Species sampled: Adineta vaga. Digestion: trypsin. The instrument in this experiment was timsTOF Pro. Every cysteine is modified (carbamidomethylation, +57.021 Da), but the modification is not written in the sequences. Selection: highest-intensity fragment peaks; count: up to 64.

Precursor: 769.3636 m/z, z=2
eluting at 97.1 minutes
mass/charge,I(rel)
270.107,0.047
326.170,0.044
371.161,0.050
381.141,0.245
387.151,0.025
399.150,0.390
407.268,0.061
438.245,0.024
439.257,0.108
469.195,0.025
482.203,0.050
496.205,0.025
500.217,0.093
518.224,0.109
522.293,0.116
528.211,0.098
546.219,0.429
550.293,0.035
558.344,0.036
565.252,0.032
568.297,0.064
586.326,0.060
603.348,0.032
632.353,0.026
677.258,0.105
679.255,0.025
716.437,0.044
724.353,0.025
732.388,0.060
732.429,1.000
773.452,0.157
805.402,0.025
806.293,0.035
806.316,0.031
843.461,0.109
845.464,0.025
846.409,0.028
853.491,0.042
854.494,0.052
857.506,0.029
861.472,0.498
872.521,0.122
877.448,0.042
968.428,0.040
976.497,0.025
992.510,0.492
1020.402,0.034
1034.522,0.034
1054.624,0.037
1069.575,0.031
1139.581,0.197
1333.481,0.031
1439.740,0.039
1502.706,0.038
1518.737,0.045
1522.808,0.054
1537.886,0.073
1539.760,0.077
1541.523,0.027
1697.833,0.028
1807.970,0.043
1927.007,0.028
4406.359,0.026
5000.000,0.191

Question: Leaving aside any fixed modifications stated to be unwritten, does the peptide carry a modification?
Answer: Yes. Modification(s): cyclisation to pyroglutamate on the N-terminus.

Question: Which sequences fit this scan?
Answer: (pyro)-QASEFMEPLDLFK
Conf.: almost certain, 99%

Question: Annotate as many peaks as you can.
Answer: y6+ = 732.429 | y7+ = 861.472 | y8+ = 992.510 | b5+ = 546.219 | b4+ = 399.150 | b4-H2O+ = 381.141 | y9+ = 1139.581 | y4+ = 522.293 | y7-H2O+ = 843.461 | a5+ = 518.224 | internal-PLDL = 439.257 | b6+ = 677.258 | b5-H2O+ = 528.211 | y3+ = 407.268 | internal-PLDLF = 586.326 | b3+ = 270.107 | internal-PLD = 326.170 | b7+ = 806.293

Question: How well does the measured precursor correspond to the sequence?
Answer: The error is -2.8 ppm relative to the theoretical m/z of 769.3658.